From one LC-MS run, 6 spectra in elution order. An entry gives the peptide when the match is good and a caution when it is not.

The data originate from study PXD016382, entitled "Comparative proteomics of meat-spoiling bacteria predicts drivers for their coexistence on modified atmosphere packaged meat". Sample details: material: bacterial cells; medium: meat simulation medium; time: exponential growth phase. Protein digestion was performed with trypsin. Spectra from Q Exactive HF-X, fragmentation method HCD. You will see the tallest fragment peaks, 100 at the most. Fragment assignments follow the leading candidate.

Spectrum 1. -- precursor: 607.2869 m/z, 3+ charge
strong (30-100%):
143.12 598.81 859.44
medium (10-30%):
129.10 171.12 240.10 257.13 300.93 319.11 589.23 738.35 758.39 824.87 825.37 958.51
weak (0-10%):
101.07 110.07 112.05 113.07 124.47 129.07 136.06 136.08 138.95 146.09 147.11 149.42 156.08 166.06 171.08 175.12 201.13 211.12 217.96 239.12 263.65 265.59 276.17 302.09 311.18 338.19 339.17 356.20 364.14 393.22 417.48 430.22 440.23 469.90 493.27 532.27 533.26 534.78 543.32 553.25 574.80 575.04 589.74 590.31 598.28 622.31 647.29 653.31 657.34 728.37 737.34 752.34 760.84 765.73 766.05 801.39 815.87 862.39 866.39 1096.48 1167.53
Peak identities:
imm Q: 101.07
imm H: 110.07
imm Y: 136.08
a2: 143.12
b2: 171.12
y1: 175.12
y2: 338.19
b5-18: 440.23
y4: 532.27
y5: 647.29
y15-18^2: 815.87
y15^2: 824.87
y15^2 13C: 825.37
y7: 862.39
y9: 1096.48
y10: 1167.53
Peptide call: AVEASGHAYASQDGHYR with an M+1 precursor 0.85
PTMs: none; Residues whose order the peaks leave open: A1-V2, E3-H7, Y9-A10, S11-Q12, G14-H15

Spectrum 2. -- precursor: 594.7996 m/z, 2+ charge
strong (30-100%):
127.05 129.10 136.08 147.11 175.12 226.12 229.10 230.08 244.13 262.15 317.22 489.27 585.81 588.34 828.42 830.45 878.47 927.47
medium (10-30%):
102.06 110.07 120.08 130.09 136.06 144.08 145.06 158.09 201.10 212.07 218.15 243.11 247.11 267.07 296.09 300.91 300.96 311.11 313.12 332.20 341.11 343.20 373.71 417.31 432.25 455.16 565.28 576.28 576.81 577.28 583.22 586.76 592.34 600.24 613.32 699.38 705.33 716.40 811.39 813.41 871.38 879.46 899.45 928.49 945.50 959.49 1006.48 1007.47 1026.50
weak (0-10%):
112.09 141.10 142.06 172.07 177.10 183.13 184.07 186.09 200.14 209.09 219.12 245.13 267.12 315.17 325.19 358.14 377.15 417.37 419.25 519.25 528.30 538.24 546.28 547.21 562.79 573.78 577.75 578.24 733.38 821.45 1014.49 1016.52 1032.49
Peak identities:
imm E: 102.06
imm R-17: 112.09
y1-17: 158.09
y1: 175.12
b1: 183.13
y2-17: 245.13
y2: 262.15
y5: 576.28
b5: 613.32
y6: 705.33
y9: 1006.48
b9: 1014.49
Peptide call: (+26.02)-RGMIEGQESR 0.40

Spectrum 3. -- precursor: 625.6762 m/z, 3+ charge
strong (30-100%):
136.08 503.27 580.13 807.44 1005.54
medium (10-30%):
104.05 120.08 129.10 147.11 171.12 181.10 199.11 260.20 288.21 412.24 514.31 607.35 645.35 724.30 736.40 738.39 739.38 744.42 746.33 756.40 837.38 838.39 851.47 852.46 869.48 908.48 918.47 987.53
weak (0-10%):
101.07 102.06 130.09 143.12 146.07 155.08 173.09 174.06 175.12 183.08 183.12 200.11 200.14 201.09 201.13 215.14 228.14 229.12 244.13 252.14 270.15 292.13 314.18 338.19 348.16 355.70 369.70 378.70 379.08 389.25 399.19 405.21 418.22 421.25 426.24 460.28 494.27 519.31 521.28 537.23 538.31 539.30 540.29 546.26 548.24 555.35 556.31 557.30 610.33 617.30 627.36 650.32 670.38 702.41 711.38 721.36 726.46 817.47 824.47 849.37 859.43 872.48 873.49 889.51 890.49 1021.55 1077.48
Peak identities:
a1: 101.07
imm E: 102.06
imm F: 120.08
y1-18: 129.10
y1-17: 130.09
y1: 147.11
internal TA-18: 155.08
internal PT-28: 171.12
internal TA: 173.09
internal PT-18: 181.10
b2-17: 183.08
internal PT: 199.11
b2: 200.11
internal AE: 201.09
internal DK: 244.13
y2: 260.20
b5-17^2: 270.15
b6^2: 314.18
internal AEF: 348.16
b7-18^2: 369.70
b7^2: 378.70
internal PTAE: 399.19
b8-18^2: 426.24
y4: 460.28
y9-18^2: 494.27
y9^2: 503.27
b5-18: 538.31
internal PTAEF: 546.26
b5: 556.31
y5: 607.35
b6-17: 610.33
internal PTAEFA: 617.30
y6: 736.40
b7-18: 738.39
b7-17: 739.38
b7: 756.40
y7: 807.44
b8-18: 851.47
b8-17: 852.46
b8: 869.48
y16^2: 873.49
y8: 908.48
y9-18: 987.53
y9: 1005.54
Peptide call: QADKIAEIPTAEFAEIK with an M+1 precursor 0.99
PTMs: none; Residues whose order the peaks leave open: D3-I5, A14-E15

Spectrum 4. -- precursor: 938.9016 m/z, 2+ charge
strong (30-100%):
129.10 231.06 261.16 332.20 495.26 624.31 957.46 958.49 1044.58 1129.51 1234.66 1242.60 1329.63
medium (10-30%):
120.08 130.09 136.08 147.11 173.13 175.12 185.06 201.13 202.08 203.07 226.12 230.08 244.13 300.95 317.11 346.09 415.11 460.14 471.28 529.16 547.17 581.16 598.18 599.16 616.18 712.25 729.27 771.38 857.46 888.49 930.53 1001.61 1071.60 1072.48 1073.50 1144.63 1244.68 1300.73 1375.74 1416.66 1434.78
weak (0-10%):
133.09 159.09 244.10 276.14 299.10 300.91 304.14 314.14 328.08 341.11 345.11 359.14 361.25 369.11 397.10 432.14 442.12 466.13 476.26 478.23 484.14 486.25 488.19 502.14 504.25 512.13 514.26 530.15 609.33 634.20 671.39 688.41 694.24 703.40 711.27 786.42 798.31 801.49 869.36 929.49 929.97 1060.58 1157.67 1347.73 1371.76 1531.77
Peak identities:
imm F: 120.08
y1-18: 129.10
y1-17: 130.09
imm Y: 136.08
y1: 147.11
imm W: 159.09
internal SL-28: 173.13
internal SL: 201.13
internal NS: 202.08
a2: 203.07
internal DN: 230.08
b2: 231.06
y2-17: 244.13
y2: 261.16
internal DNS-18: 299.10
internal DNS: 317.11
b3-18: 328.08
y3: 332.20
internal DDN: 345.11
b3: 346.09
internal GDW: 359.14
a4: 432.14
b4-18: 442.12
b4: 460.14
y4-17: 478.23
y4: 495.26
b5-18: 529.16
b5-17: 530.15
b5: 547.17
y5: 624.31
b6: 634.20
b7-18: 729.27
y6: 771.38
y7: 957.46
y8: 1072.48
y9: 1129.51
y10: 1242.60
y11: 1329.63
y12: 1416.66
Peptide call: DDDNSSLGDWFEYANK with an M+1 precursor 0.99
PTMs: none; Residues whose order the peaks leave open: none

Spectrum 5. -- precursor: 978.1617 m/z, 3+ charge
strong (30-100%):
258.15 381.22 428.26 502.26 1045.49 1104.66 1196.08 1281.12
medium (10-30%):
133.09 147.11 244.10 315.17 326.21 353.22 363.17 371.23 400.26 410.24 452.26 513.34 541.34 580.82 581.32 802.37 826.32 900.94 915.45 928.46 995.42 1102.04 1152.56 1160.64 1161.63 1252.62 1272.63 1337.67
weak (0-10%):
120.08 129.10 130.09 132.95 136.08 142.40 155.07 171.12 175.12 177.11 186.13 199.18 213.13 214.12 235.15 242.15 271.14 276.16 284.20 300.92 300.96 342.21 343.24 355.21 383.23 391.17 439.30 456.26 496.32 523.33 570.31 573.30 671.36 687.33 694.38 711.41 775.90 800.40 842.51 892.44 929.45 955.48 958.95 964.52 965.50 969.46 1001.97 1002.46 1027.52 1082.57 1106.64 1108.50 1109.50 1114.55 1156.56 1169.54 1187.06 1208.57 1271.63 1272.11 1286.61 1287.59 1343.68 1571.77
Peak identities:
y1-18: 129.10
y1-17: 130.09
y1: 147.11
internal GL: 171.12
b3: 258.15
internal GLL: 284.20
a4: 343.24
b4-18: 353.22
y3: 355.21
b4: 371.23
a5: 400.26
b5-18: 410.24
b5: 428.26
y4: 456.26
a6: 513.34
b6-18: 523.33
b6: 541.34
y5: 570.31
y6: 671.36
b8-18: 711.41
y7: 800.40
b9: 842.51
y15-17^2: 892.44
y15^2: 900.94
y8: 928.46
y17^2: 1001.97
y9: 1027.52
y18^2: 1045.49
y19^2: 1102.04
y20^2: 1152.56
y10: 1156.56
y21-18^2: 1187.06
y21^2: 1196.08
y22^2: 1252.62
y23-18^2: 1272.11
y23-17^2: 1272.63
y23^2: 1281.12
y24^2: 1337.67
Peptide call: SGLLGISTISSDMRDLEEVQETNTHAK with an M+1 precursor 0.99
PTMs: none; Residues whose order the peaks leave open: S1-L3, S11-D12, M13-E17, H25-A26

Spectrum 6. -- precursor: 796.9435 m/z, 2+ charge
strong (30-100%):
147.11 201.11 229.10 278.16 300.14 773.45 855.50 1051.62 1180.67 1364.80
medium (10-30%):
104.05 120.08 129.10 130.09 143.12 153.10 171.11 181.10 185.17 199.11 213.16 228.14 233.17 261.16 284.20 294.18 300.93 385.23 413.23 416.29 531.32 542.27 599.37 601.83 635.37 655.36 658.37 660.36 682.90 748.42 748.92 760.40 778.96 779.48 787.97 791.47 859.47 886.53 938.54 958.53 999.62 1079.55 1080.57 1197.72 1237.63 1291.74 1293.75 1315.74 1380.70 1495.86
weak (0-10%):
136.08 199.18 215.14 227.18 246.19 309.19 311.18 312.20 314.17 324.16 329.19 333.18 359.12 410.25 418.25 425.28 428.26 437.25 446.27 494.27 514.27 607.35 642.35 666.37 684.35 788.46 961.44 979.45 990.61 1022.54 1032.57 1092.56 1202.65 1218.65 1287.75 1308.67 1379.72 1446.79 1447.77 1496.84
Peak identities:
imm M: 104.05
imm F: 120.08
y1-18: 129.10
y1-17: 130.09
y1: 147.11
a2: 201.11
b2: 229.10
internal LF-28: 233.17
internal LF: 261.16
y2: 278.16
b3: 300.14
internal AIE: 314.17
a4: 385.23
b4: 413.23
a5: 514.27
b5: 542.27
b10^2: 601.83
y5: 635.37
b6: 655.36
b11^2: 658.37
y11^2: 682.90
y12^2: 748.42
y12^2 13C: 748.92
y6: 791.47
y7: 938.54
b8: 958.53
y8: 1051.62
y9: 1180.67
b10: 1202.65
a11: 1287.75
y10: 1293.75
b11: 1315.74
y11: 1364.80
b12: 1446.79
Peptide call: PMAIELFRPFIMK 0.99
PTMs: none; Residues whose order the peaks leave open: P9-F10